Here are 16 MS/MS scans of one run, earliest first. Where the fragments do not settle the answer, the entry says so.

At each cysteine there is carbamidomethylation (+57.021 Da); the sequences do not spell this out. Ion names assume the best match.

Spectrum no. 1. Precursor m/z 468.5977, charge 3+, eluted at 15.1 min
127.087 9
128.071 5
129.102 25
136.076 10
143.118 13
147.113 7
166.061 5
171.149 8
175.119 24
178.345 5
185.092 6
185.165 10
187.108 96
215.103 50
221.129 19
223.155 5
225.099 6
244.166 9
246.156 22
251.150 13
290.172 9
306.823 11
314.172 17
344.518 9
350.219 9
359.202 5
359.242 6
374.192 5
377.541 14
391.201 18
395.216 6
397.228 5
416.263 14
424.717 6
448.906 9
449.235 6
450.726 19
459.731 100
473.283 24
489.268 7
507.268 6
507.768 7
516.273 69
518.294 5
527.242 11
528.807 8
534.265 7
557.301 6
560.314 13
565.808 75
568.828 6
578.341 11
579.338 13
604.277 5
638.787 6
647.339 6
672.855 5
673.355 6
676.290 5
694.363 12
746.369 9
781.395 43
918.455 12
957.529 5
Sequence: no confident match

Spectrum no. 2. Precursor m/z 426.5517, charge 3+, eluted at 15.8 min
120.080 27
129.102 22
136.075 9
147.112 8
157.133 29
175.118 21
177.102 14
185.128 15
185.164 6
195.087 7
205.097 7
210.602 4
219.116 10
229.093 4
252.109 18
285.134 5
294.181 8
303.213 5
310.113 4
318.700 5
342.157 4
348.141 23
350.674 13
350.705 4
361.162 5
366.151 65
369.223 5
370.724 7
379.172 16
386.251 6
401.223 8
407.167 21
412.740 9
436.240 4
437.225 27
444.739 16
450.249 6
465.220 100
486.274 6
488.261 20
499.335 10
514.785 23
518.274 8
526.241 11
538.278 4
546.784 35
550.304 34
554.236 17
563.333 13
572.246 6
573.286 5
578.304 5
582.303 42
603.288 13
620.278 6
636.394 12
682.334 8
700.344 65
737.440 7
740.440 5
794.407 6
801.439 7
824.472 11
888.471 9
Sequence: no reliable match

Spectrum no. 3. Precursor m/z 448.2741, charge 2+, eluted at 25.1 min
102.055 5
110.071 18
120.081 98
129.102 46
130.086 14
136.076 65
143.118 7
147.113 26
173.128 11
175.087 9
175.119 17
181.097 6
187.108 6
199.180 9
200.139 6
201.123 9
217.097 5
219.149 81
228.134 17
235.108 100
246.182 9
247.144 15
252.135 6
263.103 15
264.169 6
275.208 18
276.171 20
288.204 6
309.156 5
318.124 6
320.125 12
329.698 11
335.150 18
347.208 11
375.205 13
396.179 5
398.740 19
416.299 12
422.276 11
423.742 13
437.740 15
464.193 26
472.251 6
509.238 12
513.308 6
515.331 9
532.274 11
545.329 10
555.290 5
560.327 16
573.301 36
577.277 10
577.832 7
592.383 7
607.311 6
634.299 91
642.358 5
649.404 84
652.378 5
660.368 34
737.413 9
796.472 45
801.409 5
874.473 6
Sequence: no confident match

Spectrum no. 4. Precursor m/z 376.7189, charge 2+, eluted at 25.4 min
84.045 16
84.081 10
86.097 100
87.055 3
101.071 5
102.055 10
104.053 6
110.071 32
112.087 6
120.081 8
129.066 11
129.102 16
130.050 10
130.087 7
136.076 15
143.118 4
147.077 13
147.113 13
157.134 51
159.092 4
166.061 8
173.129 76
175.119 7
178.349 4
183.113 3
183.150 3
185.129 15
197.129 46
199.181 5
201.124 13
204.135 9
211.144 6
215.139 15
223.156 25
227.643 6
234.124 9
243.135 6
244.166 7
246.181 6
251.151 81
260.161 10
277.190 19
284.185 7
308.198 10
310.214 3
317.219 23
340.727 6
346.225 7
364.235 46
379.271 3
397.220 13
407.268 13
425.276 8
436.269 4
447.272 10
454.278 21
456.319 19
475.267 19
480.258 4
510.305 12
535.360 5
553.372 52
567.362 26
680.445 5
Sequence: unidentified

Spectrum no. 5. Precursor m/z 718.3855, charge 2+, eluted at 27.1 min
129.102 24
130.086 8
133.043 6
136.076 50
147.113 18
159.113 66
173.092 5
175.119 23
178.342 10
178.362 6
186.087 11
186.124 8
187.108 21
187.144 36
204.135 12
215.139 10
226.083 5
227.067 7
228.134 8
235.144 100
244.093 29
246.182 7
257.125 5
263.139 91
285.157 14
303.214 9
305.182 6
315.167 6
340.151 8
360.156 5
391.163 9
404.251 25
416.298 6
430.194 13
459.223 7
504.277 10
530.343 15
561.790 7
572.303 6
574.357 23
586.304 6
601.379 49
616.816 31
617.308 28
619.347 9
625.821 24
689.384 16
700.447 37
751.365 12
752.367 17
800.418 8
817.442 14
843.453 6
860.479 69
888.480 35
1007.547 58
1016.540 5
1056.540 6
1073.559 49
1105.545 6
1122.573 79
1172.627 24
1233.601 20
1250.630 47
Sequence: no peptide assigned
Seems to contain ions of: VYVGQAQDGISAVK (2+, m/z 717.88): 147.113 y1 | 246.182 y2 | 263.139 b2 | 404.251 y4 | 574.357 y6 | 689.384 y7 | 817.442 y8 | 888.480 y9 | 1016.540 y10 | 1073.559 y11 | 1172.627 y12

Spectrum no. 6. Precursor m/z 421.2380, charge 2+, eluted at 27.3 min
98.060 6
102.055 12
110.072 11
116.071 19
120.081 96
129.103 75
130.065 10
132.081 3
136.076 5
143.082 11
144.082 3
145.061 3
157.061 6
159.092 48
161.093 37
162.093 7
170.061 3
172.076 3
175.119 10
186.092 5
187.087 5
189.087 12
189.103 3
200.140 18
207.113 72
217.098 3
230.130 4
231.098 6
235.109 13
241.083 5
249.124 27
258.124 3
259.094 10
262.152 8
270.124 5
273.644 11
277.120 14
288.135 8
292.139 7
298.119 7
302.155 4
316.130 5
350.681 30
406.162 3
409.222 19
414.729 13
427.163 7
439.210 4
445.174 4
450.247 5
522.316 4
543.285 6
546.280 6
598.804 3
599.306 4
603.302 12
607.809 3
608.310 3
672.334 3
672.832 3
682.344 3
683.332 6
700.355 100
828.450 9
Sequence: no confident match
Seems to contain ions of: TSFEEWAKPGHFSR (4+, m/z 420.45): 175.119 y1 | 189.087 b2 | 262.152 y2 | 409.222 y3 | 546.280 y4 | 603.302 y5 | 700.355 y6 | 828.450 y7

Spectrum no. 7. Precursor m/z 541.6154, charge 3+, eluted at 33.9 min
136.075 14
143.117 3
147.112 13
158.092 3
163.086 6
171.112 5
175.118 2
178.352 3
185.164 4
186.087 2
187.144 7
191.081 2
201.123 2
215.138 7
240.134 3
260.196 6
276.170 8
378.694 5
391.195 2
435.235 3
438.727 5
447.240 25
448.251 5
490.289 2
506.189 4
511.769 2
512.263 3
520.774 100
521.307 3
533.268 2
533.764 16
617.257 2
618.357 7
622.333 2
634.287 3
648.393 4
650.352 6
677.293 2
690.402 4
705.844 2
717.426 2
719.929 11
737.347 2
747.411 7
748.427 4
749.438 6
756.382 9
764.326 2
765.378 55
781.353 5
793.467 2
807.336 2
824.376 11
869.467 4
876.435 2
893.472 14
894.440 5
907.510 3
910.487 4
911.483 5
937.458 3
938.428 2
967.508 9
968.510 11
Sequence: none found
Seems to contain ions of: IGYGSITELK (2+, m/z 540.80): 147.112 y1 | 171.112 b2 | 260.196 y2 | 391.195 b4 | 490.289 y4 | 690.402 y6 | 910.487 y8 | 967.508 y9

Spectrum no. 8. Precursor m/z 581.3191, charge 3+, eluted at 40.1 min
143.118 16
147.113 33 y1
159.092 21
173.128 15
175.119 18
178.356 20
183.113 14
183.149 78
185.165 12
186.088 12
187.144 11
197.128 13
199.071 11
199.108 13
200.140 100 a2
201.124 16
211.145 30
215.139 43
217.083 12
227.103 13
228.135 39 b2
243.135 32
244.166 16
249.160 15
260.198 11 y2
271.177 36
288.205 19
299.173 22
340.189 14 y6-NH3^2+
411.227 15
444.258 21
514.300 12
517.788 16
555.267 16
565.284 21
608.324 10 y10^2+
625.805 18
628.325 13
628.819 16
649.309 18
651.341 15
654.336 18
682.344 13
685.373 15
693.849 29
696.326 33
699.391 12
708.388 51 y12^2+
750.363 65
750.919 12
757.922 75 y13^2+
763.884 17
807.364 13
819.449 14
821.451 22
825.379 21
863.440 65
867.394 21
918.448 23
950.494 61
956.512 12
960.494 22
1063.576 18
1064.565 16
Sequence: NIVSLDKEFEHVALK (25%)

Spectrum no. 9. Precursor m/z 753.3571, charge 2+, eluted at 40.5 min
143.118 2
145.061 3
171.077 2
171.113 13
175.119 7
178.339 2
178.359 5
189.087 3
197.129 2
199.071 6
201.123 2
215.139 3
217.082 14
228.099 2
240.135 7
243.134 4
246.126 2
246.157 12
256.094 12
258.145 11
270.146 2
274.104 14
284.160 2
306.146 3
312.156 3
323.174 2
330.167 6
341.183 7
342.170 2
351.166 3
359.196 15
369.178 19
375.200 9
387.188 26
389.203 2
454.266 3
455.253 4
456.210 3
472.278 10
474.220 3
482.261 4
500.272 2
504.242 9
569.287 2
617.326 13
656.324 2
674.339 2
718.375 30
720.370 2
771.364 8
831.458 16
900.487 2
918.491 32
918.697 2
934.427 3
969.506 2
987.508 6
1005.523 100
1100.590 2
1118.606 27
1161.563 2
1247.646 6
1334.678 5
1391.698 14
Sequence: no peptide assigned
Seems to contain ions of: IGSEISSLTLEEAR (2+, m/z 752.90): 171.113 b2 | 175.119 y1 | 246.157 y2 | 258.145 b3 | 375.200 y3 | 387.188 b4 | 500.272 b5 | 504.242 y4 | 617.326 y5 | 674.339 b7 | 718.375 y6 | 831.458 y7 | 918.491 y8 | 1005.523 y9 | 1118.606 y10 | 1247.646 y11 | 1334.678 y12 | 1391.698 y13

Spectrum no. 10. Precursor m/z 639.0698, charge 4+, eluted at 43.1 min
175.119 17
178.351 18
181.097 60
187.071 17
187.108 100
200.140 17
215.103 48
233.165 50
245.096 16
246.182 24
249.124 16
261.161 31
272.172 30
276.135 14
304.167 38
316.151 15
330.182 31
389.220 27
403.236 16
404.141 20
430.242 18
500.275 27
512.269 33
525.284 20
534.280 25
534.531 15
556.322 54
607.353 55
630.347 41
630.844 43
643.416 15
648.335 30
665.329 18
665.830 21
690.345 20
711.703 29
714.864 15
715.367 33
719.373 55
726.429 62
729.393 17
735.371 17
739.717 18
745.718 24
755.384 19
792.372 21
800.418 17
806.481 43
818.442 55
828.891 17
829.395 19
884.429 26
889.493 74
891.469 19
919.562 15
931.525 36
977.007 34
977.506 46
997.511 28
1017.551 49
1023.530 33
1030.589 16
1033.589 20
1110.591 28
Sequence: none found

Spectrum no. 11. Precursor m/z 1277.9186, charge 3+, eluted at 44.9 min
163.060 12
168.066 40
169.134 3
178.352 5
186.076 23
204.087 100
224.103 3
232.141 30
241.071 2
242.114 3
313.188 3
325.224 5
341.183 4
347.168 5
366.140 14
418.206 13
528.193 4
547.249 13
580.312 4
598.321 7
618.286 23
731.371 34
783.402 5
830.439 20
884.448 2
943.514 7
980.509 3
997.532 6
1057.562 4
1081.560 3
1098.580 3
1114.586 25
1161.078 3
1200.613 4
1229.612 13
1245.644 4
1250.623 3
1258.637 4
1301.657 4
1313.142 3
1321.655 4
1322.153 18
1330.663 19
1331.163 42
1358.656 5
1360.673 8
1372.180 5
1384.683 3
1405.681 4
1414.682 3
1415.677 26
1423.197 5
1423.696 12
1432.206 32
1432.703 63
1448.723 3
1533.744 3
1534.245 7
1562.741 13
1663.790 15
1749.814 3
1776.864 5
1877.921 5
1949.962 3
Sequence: not identified

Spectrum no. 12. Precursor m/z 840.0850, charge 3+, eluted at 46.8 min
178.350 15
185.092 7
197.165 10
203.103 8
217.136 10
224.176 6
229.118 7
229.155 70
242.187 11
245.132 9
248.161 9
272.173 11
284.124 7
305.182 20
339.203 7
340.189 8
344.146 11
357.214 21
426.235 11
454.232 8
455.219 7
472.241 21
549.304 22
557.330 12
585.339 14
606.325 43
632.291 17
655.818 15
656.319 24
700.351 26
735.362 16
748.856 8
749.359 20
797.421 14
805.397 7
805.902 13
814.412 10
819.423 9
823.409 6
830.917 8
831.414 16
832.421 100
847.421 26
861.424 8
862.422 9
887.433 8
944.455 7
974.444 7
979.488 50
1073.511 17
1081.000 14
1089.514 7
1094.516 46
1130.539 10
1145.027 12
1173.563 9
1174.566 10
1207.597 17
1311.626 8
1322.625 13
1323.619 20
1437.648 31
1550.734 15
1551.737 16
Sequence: unassigned
Seems to contain ions of: KLDDIDFPEGPFGTK (2+, m/z 839.92): 242.187 b2 | 248.161 y2 | 305.182 y3 | 357.214 b3 | 472.241 b4 | 549.304 y5 | 606.325 y6 | 700.351 b6 | 735.362 y7 | 832.421 y8 | 847.421 b7 | 979.488 y9 | 1073.511 b9 | 1094.516 y10 | 1130.539 b10 | 1207.597 y11 | 1322.625 y12 | 1437.648 y13 | 1550.734 y14

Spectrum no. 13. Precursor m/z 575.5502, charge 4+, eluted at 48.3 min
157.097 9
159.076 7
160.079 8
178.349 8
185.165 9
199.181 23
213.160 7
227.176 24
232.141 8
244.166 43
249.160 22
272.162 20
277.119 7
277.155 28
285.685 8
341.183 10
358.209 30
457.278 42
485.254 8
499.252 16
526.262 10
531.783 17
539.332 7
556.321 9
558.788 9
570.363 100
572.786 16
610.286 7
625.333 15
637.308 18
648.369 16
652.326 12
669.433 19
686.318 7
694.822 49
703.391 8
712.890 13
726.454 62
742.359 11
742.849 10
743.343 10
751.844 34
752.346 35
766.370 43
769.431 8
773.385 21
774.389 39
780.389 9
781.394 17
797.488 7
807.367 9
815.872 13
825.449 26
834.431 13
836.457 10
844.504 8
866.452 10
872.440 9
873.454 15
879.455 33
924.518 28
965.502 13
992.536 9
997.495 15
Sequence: not identified

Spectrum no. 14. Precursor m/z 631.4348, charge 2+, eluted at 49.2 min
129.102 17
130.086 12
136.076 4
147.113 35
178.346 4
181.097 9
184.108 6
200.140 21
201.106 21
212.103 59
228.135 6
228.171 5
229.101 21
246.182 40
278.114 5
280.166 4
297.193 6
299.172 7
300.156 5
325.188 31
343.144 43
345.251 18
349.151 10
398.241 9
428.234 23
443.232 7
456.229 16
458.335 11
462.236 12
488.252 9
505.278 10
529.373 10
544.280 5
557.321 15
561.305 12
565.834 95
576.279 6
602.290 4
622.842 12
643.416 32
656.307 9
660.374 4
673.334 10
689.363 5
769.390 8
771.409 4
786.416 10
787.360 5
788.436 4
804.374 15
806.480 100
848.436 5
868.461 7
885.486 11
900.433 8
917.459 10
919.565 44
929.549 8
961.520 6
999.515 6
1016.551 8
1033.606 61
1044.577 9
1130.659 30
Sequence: unassigned
Seems to contain ions of: MPNIYNALVVK (2+, m/z 631.35): 147.113 y1 | 229.101 b2 | 246.182 y2 | 343.144 b3 | 345.251 y3 | 456.229 b4 | 458.335 y4 | 529.373 y5 | 643.416 y6 | 804.374 b7 | 806.480 y7 | 917.459 b8 | 919.565 y8 | 1033.606 y9 | 1130.659 y10

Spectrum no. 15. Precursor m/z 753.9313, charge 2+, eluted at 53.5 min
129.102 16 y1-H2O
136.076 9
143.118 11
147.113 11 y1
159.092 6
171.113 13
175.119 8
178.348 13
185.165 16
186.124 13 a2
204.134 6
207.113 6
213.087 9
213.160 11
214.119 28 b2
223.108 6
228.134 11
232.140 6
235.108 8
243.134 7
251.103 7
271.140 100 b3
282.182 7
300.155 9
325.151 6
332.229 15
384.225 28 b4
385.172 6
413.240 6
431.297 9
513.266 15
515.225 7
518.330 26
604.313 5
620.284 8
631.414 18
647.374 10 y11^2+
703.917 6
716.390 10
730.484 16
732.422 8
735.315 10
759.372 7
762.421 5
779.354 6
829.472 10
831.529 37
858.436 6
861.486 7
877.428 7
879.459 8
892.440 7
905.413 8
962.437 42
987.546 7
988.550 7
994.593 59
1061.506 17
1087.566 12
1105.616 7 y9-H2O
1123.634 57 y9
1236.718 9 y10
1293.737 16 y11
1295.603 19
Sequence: VNGLVKPRHPDFK (50%)
Probably co-isolated: IVSFVGGIDLCDGR (2+, m/z 754.38): 175.119 y1 | 213.160 b2 | 232.140 y2 | 620.284 y5 | 905.413 y8 | 962.437 y9 | 1061.506 y10 | 1295.603 y12

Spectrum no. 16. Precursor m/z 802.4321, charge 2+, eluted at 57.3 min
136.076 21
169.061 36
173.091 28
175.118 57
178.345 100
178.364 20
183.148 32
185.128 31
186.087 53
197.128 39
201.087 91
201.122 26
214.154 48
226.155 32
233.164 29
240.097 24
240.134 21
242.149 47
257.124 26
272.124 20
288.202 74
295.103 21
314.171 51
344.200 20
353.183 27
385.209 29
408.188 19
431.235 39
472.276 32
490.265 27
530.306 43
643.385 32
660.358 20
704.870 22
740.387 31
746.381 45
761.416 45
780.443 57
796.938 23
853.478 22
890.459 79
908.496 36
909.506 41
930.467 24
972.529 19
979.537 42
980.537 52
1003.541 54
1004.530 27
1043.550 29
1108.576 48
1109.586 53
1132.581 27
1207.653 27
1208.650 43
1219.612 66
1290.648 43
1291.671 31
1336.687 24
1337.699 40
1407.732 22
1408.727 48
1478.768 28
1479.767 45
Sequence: none found
Seems to contain ions of: GQGSIQQLLAAEVEAQHIVNAAR (3+, m/z 801.76): 175.118 y1 | 186.087 b2 | 431.235 y4 | 530.306 y5 | 643.385 y6 | 780.443 y7 | 979.537 y9 | 1207.653 y11 | 1407.732 y13 | 1478.768 y14

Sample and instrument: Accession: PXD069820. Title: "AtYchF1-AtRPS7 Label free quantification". The biological source of the sample is Arabidopsis thaliana. Conditions of this sample: material: whole seedlings; time: 11 days old. Protease used: trypsin. The spectra come from Orbitrap Fusion Lumos, and fragmentation was by HCD.